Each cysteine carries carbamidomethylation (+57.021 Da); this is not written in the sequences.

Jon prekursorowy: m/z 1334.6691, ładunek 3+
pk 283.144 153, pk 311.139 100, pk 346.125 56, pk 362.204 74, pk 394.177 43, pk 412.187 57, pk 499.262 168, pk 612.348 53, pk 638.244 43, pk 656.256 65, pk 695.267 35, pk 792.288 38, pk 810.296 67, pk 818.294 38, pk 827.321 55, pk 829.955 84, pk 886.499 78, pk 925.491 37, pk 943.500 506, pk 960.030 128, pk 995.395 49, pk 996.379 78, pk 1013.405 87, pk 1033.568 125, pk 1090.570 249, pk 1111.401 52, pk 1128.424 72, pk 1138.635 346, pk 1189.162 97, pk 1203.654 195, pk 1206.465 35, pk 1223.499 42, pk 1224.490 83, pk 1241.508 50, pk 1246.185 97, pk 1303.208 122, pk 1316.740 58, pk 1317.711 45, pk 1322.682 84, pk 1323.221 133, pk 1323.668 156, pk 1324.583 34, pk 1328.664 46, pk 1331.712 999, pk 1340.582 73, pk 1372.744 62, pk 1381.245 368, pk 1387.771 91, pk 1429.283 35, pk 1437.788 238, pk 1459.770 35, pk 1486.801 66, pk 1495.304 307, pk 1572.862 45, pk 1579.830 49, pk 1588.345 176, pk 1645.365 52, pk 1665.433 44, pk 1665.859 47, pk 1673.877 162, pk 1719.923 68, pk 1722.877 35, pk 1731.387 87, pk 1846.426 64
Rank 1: FYTEDGNWDLVGNNTPIFFIRDAILFPSFIHSQK - 50% / FYTEDGNWDLVGNNTPIFFIRDALLFPSFIHSQK - 50%
Neutral mass: 4000.985 Da
Ions assigned under the best match: y3 at 362.204 | y4 at 499.262 | y5 at 612.348 | y8 at 943.500 | y9 at 1090.570 | y10 at 1203.654 | y11 at 1316.740 | y12 at 1387.771 | y14²⁺ at 829.955 | y15²⁺ at 886.499 | y16²⁺ at 960.030 | y17²⁺ at 1033.568 | y19²⁺ at 1138.635 | y20²⁺ at 1189.162 | y21²⁺ at 1246.185 | y22²⁺ at 1303.208 | y23²⁺ at 1331.712 | y24²⁺ at 1381.245 | y25²⁺ at 1437.788 | y26²⁺ at 1495.304 | y27²⁺ at 1588.345 | y28²⁺ at 1645.365 | y29²⁺ at 1673.877 | y30²⁺ at 1731.387 | y32²⁺ at 1846.426 | b2 at 311.139 | b3 at 412.187 | b5 at 656.256 | b7 at 827.321 | b8 at 1013.405 | b9 at 1128.424 | b10 at 1241.508 | b11 at 1340.582 | y8-H2O at 925.491 | y24-NH3²⁺ at 1372.744 | y25-NH3²⁺ at 1429.283 | y26-NH3²⁺ at 1486.801 | y27-NH3²⁺ at 1579.830 | y30-NH3²⁺ at 1722.877 | b3-H2O at 394.177 | b5-H2O at 638.244 | b6-H2O at 695.267 | b7-NH3 at 810.296 | b8-H2O at 995.395 | b8-NH3 at 996.379 | b9-NH3 at 1111.401 | b10-H2O at 1223.499 | b10-NH3 at 1224.490 | a2 at 283.144 | precursor-H2O³⁺ at 1328.664 | internal-TED at 346.125

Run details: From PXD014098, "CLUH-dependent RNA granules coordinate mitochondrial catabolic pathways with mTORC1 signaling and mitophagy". organism=Mus musculus. Sample conditions: material: primary hepatocytes; genotype: liver-specific Cluh knockout. The proteins were cleaved with trypsin. Fragment spectra were generated by HCD and measured on Q Exactive.